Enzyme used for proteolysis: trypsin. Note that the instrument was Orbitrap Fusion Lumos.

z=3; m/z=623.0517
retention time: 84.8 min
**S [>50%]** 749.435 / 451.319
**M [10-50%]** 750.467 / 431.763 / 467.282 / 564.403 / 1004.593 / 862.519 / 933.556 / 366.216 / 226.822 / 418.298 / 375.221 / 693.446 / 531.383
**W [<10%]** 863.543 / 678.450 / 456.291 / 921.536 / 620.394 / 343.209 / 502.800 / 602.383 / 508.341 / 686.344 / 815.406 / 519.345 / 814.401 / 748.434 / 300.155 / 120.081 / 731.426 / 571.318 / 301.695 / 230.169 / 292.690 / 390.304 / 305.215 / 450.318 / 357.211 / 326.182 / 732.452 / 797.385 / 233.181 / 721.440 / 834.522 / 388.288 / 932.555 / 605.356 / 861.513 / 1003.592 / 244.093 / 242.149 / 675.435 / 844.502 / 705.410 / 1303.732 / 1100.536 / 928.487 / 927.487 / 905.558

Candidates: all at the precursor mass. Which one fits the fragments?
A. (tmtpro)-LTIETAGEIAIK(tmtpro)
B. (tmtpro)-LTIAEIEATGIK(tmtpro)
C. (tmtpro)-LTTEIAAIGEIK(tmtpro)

C; (tmtpro)-LTTEIAAIGEIK(tmtpro). Compare the matched b and y ions: 7 for A, 5 for B and 13 for C.

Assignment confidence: confident
Matched peaks:
- AIG internal, 242.149
- IGE internal, 300.155
- whole tag, 305.215
- a1, 390.304
- b1, 418.298
- y1, 451.319
- b2, 519.345
- y2, 564.403
- b3-H2O, 602.383
- b3, 620.394
- y3-H2O, 675.435
- y3, 693.446
- a4, 721.440
- b4-H2O, 731.426
- y4-H2O, 732.452
- b4, 749.435
- y4, 750.467
- a5, 834.522
- b5-H2O, 844.502
- b5, 862.519
- y5, 863.543
- a6, 905.558
- b6, 933.556
- b7, 1004.593
- b10, 1303.732